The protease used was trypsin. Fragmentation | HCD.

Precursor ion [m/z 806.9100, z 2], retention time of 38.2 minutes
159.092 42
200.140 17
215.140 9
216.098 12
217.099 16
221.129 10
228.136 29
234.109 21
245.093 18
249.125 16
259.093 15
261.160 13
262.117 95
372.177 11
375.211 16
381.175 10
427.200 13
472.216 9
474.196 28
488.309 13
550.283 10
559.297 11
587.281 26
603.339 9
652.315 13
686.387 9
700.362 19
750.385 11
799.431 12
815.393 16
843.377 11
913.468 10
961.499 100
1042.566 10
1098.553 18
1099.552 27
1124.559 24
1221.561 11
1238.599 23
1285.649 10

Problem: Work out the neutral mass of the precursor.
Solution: Taking the proton mass 1.00728 off the m/z and then multiplying by 2 gives 1611.805 Da.

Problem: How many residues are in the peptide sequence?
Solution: A total of 13 residues.

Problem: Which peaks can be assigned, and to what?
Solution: y8 961.499, b2 262.117, internal PNFD 474.196, internal PNFDI 587.281, y9 1124.559, b10 1238.599, b2-NH3 245.093, b5 652.315, y4 488.309, b10-NH3 1221.561, b4-NH3 472.216, y5 603.339

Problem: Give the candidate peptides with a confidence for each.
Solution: {"FNLNYPNFDIIDK": 0.99}